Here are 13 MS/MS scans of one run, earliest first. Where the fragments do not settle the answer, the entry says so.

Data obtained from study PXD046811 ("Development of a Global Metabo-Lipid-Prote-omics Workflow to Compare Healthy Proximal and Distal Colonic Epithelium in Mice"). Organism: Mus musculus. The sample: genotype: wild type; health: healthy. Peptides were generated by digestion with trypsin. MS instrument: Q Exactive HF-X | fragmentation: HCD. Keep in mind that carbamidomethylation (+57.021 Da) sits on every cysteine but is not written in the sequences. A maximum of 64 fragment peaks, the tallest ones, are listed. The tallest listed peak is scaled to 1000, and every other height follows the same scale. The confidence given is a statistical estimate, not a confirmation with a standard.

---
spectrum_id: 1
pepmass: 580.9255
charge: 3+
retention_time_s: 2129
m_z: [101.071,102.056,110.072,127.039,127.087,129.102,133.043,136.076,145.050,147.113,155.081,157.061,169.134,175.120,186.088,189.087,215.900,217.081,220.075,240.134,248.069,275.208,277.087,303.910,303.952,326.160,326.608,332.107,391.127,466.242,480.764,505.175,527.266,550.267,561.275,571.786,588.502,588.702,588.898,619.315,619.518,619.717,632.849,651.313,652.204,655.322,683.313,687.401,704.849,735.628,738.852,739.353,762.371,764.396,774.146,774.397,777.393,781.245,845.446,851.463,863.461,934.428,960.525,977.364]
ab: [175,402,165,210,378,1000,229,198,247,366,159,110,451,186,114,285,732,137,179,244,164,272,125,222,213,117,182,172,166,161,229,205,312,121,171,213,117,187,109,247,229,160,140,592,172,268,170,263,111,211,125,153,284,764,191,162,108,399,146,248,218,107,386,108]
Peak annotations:
- y(1), 147.113
- y(2), 275.208
- y(4), 550.267
- y(5), 651.313
- y(5) 2+, 326.160
- y(6), 764.396
- y(7), 863.461
- y(8), 960.525
- y(8) 2+, 480.764
- y(11) 2+, 683.313
- b(2), 248.069
- b(4), 505.175
- b(5), 652.204
- b(6), 781.245
- b(8), 977.364
- y(1)-H2O, 129.102
- y(7)-H2O, 845.446
- y(12)-NH3 2+, 738.852
- a(1), 133.043
- a(2), 220.075
- immonium Q, 101.071
- immonium E, 102.056
- y(12)-NH3 2+ iso1, 739.353
Rank 1: CSQEM(ox)EPVITCDKK (prob. 99%)

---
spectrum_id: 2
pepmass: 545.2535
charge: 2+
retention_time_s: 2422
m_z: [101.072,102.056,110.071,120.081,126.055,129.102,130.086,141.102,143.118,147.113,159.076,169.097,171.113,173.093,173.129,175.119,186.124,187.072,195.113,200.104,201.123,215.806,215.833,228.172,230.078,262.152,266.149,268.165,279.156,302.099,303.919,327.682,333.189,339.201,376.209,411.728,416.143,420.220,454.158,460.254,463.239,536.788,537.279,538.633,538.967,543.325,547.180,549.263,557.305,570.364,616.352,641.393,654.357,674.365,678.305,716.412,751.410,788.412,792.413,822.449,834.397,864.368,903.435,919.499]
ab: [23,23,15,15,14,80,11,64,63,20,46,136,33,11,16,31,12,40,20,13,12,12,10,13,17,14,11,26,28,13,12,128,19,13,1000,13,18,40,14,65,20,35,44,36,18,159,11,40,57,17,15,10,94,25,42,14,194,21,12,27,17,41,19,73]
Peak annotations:
- y(1), 147.113
- y(7), 788.412
- y(8), 903.435
- b(2), 187.072
- b(3), 302.099
- y(1)-H2O, 129.102
- y(1)-NH3, 130.086
- a(1), 102.056
- a(2), 159.076
- immonium Q, 101.072
Rank 1: EGDPDTLSQK (prob. 85%)
Apparently also in the isolation window: GKLATVAQGEEESASR, 3+, precursor 544.95. Ions: y(1) 175.119, b(2) 186.124, y(2) 262.152, y(3) 333.189, y(4) 420.220, y(5) 549.263, b(6) 570.364, y(6) 678.305, y(8) 864.368

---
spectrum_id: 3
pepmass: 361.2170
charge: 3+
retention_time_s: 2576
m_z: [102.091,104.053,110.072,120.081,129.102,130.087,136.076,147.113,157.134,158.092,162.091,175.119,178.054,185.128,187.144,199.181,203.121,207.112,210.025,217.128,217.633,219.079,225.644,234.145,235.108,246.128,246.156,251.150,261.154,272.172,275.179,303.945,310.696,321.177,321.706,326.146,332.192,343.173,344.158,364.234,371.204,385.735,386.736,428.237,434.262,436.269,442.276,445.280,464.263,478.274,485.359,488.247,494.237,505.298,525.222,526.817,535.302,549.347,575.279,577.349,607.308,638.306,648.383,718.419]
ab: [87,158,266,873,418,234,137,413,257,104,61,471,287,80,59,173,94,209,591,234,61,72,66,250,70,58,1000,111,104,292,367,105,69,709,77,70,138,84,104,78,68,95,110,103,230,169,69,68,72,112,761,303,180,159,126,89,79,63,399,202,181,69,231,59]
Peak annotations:
- y(1), 147.113
- y(2), 234.145
- y(3), 321.177
- y(4), 434.262
- y(4) 2+, 217.633
- y(5), 505.298
- y(8), 718.419
- y(9) 2+, 428.237
- b(3), 364.234
- b(5), 478.274
- b(6), 577.349
- b(7), 648.383
- y(1)-H2O, 129.102
- y(1)-NH3, 130.087
- a(2), 199.181
- a(6), 549.347
- immonium H, 110.072
Rank 1: LLHGGVAISSK (prob. 99%)

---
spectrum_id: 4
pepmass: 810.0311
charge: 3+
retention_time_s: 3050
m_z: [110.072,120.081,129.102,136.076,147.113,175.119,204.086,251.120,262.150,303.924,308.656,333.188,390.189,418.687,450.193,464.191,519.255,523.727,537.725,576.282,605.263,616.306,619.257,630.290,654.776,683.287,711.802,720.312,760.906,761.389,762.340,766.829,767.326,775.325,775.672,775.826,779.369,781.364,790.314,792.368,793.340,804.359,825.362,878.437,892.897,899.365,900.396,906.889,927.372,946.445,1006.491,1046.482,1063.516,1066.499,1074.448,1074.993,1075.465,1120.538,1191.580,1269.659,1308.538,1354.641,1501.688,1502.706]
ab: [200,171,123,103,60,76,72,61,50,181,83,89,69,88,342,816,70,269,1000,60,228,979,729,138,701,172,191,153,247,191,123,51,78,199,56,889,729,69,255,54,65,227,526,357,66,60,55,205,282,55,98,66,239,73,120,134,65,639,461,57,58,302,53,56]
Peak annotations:
- y(1), 175.119
- y(2), 262.150
- y(3), 333.188
- y(5), 519.255
- y(6), 616.306
- y(6) 2+, 308.656
- y(7), 779.369
- y(7) 2+, 390.189
- y(8), 878.437
- y(9), 1006.491
- y(10), 1063.516
- y(11), 1120.538
- y(12), 1191.580
- y(13), 1354.641
- b(5), 630.290
- b(6), 790.314
- b(7), 927.372
- b(7) 2+, 464.191
- b(8), 1074.448
- b(8) 2+, 537.725
- b(9) 2+, 619.257
- b(10), 1308.538
- b(10) 2+, 654.776
- b(11) 2+, 683.287
- b(12) 2+, 711.802
- b(13) 2+, 775.826
- b(14) 2+, 825.362
- b(15) 2+, 906.889
- y(7)-NH3, 762.340
- y(10)-NH3, 1046.482
- b(13)-H2O 2+, 766.829
- b(19)-NH3 2+, 1075.465
- p-NH3 3+, 804.359
- immonium H, 110.072
- immonium F, 120.081
- immonium Y, 136.076
- b(13)-H2O 2+ iso1, 767.326
Rank 1: TRENECHFYAGGQVYPGEASR (prob. 99%)

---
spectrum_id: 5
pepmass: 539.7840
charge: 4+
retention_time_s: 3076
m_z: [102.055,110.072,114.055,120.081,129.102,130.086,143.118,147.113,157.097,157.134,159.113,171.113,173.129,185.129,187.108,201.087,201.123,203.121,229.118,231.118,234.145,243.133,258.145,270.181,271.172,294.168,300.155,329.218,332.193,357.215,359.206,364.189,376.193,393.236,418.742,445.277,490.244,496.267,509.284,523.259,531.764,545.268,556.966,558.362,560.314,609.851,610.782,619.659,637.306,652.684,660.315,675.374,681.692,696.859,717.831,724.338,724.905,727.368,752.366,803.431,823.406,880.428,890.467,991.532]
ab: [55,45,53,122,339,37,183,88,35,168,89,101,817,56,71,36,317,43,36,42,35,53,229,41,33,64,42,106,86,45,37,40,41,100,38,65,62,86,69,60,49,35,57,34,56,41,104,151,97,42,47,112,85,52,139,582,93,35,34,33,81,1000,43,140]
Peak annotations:
- y(1), 147.113
- y(2), 234.145
- y(5) 2+, 271.172
- y(15) 3+, 556.966
- y(17) 3+, 619.659
- y(18) 3+, 652.684
- y(19) 3+, 681.692
- b(1), 114.055
- b(2), 201.087
- b(3), 300.155
- y(1)-H2O, 129.102
- y(1)-NH3, 130.086
- y(3)-H2O, 329.218
- immonium E, 102.055
- immonium H, 110.072
Rank 1: (ac)-ASVSTHGNQEKSPHLPPLSK (prob. 90%)
Apparently also in the isolation window: RHVFGESDELIGQK, 3+, precursor 538.95. Ions: b(2) 294.168, y(3) 332.193, b(3) 393.236, y(4) 445.277, y(5) 558.362

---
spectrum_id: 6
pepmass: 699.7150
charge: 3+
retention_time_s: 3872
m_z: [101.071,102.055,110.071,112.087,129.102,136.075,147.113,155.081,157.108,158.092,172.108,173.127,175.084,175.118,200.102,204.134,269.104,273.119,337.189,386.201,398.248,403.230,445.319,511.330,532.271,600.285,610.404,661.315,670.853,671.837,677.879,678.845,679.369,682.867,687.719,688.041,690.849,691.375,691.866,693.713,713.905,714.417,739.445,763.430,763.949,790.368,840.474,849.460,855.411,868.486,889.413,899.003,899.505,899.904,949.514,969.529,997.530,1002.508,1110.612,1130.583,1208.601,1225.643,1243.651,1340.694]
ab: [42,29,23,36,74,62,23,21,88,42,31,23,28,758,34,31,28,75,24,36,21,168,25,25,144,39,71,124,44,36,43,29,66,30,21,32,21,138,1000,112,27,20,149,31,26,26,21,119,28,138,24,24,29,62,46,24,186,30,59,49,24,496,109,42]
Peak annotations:
- y(1), 147.113
- y(2), 204.134
- y(4), 445.319
- y(13) 2+, 713.905
- y(14) 2+, 763.430
- y(16) 2+, 849.460
- y(17) 2+, 899.003
- y(18) 2+, 949.514
- b(2), 200.102
- y(1)-H2O, 129.102
- y(16)-H2O 2+, 840.474
- a(1), 101.071
- a(2), 172.108
- p-H2O 3+, 693.713
- immonium R-NH3, 112.087
- y(17) 2+ iso1, 899.505
Rank 1: QATVGDVNTDRPGLLDLKGK (prob. 90%)
Apparently also in the isolation window: RIQLVEEELDR, 2+, precursor 700.38. Ions: y(1) 175.118, b(3) 398.248, y(3) 403.230, b(4) 511.330, y(4) 532.271, b(5) 610.404, y(5) 661.315, b(6) 739.445, b(7) 868.486, b(8) 997.530, y(8) 1002.508, b(9) 1110.612, b(10) 1225.643, y(10) 1243.651

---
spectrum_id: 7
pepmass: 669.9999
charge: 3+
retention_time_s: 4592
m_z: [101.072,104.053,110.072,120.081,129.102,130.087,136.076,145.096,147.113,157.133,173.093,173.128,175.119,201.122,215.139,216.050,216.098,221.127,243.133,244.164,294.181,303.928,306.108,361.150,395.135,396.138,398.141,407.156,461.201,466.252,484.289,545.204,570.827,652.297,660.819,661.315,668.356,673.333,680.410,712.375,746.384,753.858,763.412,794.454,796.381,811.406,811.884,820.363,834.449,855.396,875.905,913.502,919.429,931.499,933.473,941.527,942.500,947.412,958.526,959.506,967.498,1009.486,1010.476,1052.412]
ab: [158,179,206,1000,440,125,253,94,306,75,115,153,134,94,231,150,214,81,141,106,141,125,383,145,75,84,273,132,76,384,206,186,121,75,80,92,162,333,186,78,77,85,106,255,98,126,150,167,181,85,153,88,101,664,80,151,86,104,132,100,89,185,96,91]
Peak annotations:
- y(1), 147.113
- y(5), 673.333
- y(6), 820.363
- y(7), 919.429
- b(6), 712.375
- b(8), 958.526
- y(1)-H2O, 129.102
- y(1)-NH3, 130.087
- immonium M, 104.053
- immonium H, 110.072
- immonium F, 120.081
- immonium Y, 136.076
Rank 1: GKHFELVFMVM(ox)PEHYK (prob. 90%)

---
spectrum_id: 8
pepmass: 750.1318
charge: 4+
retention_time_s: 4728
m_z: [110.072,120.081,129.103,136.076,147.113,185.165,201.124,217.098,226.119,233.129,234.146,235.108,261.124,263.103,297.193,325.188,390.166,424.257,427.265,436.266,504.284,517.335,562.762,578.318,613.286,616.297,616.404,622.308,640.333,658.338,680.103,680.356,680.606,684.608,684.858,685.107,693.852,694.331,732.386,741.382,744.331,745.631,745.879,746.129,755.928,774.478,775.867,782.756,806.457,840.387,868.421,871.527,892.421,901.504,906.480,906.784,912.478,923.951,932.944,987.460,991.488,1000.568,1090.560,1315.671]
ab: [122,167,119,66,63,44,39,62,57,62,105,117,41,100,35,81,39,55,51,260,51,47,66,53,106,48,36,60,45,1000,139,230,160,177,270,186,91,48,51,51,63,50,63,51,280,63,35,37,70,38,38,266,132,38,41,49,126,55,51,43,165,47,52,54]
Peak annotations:
- y(1), 147.113
- y(2), 234.146
- y(5), 517.335
- y(6), 616.404
- y(8), 774.478
- y(9), 871.527
- y(9) 2+, 436.266
- y(10), 1000.568
- y(15) 2+, 755.928
- y(15) 3+, 504.284
- y(16) 2+, 806.457
- y(22) 3+, 782.756
- y(25) 3+, 912.478
- y(25) 4+, 684.608
- b(2), 263.103
- b(12) 2+, 744.331
- y(1)-H2O, 129.103
- y(9)-H2O 2+, 427.265
- a(2), 235.108
- p-H2O 4+, 745.631
- p-NH3 4+, 745.879
- int(PYE), 390.166
- int(PVEGKE), 640.333
- immonium H, 110.072
- immonium F, 120.081
- immonium Y, 136.076
- y(25) 4+ iso1, 684.858
- y(25) 4+ iso2, 685.107
- p-NH3 4+ iso1, 746.129
Rank 1: FDPYEHEALFHTPVEGKEPGTVALVSK (prob. 90%)

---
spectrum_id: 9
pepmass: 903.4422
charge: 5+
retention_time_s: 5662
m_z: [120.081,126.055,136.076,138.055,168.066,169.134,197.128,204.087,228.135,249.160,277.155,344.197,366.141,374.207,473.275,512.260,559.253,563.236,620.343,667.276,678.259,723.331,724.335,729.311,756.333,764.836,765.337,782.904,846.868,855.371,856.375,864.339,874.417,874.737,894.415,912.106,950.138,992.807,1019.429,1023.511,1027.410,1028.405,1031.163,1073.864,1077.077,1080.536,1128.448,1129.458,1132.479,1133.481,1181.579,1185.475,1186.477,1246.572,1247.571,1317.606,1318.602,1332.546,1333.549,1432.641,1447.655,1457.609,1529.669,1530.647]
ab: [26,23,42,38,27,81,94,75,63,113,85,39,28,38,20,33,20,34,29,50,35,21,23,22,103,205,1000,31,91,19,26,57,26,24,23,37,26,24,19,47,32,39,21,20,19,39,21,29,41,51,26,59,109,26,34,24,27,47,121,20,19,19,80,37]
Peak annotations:
- y(9), 1023.511
- y(9) 2+, 512.260
- y(10), 1080.536
- y(11), 1181.579
- b(22) 3+, 874.417
- b(23) 3+, 912.106
- b(25) 3+, 992.807
- b(26) 3+, 1031.163
- b(2)-NH3 2+, 120.081
- immonium Y, 136.076
Rank 1: RVYQDMNQPLSHYLVSSSHNTYLLEDQLTGPSSTEAYIR (prob. 60%)

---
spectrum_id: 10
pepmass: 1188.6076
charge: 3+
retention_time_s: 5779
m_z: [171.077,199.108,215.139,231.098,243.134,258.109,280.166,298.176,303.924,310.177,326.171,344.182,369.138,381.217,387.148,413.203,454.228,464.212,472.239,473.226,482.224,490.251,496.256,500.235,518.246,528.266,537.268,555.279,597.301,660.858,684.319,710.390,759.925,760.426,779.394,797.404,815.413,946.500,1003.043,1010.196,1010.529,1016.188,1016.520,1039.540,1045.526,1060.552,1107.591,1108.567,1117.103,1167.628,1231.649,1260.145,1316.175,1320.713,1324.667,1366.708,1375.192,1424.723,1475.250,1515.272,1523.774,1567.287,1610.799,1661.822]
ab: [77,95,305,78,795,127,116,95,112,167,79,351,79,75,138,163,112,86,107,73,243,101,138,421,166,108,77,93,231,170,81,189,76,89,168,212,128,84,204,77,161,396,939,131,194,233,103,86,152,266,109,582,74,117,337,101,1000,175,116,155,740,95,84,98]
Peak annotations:
- y(2), 310.177
- y(3), 496.256
- y(4), 597.301
- y(5), 710.390
- y(8), 1010.529
- y(9), 1107.591
- y(11), 1320.713
- y(11) 2+, 660.858
- y(13) 2+, 759.925
- y(16) 2+, 946.500
- y(17) 2+, 1003.043
- y(18) 2+, 1060.552
- y(19) 2+, 1117.103
- y(20) 2+, 1167.628
- y(21) 2+, 1231.649
- y(22) 2+, 1260.145
- y(23) 2+, 1324.667
- y(24) 2+, 1375.192
- y(25) 2+, 1424.723
- y(26) 2+, 1475.250
- y(27) 2+, 1523.774
- y(28) 2+, 1567.287
- y(29) 2+, 1610.799
- b(2), 243.134
- b(3), 344.182
- b(5), 518.246
- b(8), 815.413
- y(19)-NH3 2+, 1108.567
- y(23)-NH3 2+, 1316.175
- y(24)-NH3 2+, 1366.708
- y(27)-NH3 2+, 1515.272
- b(3)-H2O, 326.171
- b(4)-H2O, 413.203
- b(5)-H2O, 500.235
- b(8)-H2O, 797.404
- a(2), 215.139
- a(5), 490.251
- int(PT), 199.108
- int(ET), 231.098
- int(PTV-H2O), 280.166
- int(PTV), 298.176
- int(PTVTE), 528.266
- y(13) 2+ iso1, 760.426
Rank 1: IETSSPTVTEGQTLDLNCVVVGRPQATITWYK (prob. 99%)

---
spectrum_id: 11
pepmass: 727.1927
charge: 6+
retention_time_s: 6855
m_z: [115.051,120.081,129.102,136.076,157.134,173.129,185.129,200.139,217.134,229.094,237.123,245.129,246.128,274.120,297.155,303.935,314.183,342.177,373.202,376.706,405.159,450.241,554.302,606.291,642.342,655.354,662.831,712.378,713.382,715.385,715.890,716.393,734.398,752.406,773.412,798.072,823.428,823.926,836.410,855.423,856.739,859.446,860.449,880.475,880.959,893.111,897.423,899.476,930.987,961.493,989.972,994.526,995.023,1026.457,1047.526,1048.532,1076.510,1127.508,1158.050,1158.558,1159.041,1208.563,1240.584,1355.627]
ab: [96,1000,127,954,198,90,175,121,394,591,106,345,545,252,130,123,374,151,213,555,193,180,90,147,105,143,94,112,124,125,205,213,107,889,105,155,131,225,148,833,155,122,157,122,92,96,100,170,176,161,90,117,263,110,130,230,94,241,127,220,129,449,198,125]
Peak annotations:
- y(4), 554.302
- y(5), 655.354
- y(6), 752.406
- y(6) 2+, 376.706
- y(7), 899.476
- y(7) 2+, 450.241
- b(2), 185.129
- b(7)-H2O, 716.393
- a(2), 157.134
- immonium F, 120.081
- immonium Y, 136.076
Rank 1: LATTALYFTYSALEEEMDRNKDHPAFAPLYFPTELHR (prob. 60%)
Apparently also in the isolation window: GGNIGDGGGAADRVINQILTEMDGMSTKK, 4+, precursor 727.11. Ions: b(2) 115.051, b(3) 229.094, b(4) 342.177, y(8) 897.423, y(9) 1026.457, y(10) 1127.508

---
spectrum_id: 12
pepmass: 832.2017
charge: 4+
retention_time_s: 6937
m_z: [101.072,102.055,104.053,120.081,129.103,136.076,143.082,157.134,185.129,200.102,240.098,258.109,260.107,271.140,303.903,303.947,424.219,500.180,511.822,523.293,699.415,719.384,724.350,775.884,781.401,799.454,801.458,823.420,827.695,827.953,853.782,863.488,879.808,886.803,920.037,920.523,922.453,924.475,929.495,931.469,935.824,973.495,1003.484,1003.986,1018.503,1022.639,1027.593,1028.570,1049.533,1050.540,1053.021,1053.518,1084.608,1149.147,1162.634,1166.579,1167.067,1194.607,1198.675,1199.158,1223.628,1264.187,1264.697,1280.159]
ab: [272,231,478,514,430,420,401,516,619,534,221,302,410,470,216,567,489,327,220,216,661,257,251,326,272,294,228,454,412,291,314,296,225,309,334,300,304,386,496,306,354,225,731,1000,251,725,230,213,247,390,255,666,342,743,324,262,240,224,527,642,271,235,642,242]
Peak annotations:
- y(6), 699.415
- y(9), 1022.639
- y(9) 2+, 511.822
- y(15) 2+, 863.488
- y(16) 2+, 920.037
- y(19) 2+, 1084.608
- y(20) 2+, 1149.147
- y(21) 2+, 1198.675
- y(21) 3+, 799.454
- y(22) 2+, 1264.187
- y(24) 3+, 929.495
- b(2), 200.102
- b(3), 271.140
- b(5)-NH3, 424.219
- b(6)-NH3, 523.293
- b(8)-H2O, 781.401
- a(1), 101.072
- p-H2O 4+, 827.695
- p-NH3 4+, 827.953
- immonium E, 102.055
- immonium M, 104.053
- y(22) 2+ iso1, 1264.697
Rank 1: QAALGVMQMVEDTLIEHAHTKPLLPSQLVR (prob. 90%)

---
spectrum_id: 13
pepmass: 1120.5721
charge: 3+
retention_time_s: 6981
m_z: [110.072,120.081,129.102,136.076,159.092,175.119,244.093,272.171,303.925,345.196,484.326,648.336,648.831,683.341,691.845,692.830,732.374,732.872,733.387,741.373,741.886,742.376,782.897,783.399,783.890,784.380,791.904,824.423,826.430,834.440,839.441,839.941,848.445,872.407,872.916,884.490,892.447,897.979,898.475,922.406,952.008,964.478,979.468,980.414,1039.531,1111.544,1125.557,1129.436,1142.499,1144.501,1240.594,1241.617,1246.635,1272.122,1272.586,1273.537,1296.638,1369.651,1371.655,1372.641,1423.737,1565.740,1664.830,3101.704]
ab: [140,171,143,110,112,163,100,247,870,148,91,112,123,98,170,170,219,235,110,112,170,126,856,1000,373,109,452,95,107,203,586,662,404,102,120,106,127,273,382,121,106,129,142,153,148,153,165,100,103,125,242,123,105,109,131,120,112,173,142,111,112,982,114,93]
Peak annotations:
- y(1), 175.119
- y(2), 272.171
- y(8), 964.478
- y(9), 1111.544
- y(10), 1240.594
- y(11), 1369.651
- y(13), 1565.740
- y(14), 1664.830
- b(11) 2+, 648.336
- b(12) 2+, 691.845
- b(13) 2+, 741.373
- b(14) 2+, 791.904
- b(15) 2+, 848.445
- b(16) 2+, 897.979
- y(22)-NH3 2+, 1296.638
- b(12)-NH3 2+, 683.341
- b(13)-H2O 2+, 732.374
- b(13)-NH3 2+, 732.872
- b(14)-H2O 2+, 782.897
- b(14)-NH3 2+, 783.399
- b(15)-H2O 2+, 839.441
- b(15)-NH3 2+, 839.941
- immonium H, 110.072
- immonium F, 120.081
- b(16) 2+ iso1, 898.475
Rank 1: LTAEQAHFFLHSVTLVPVEEFSTEFVEPR (prob. 90%)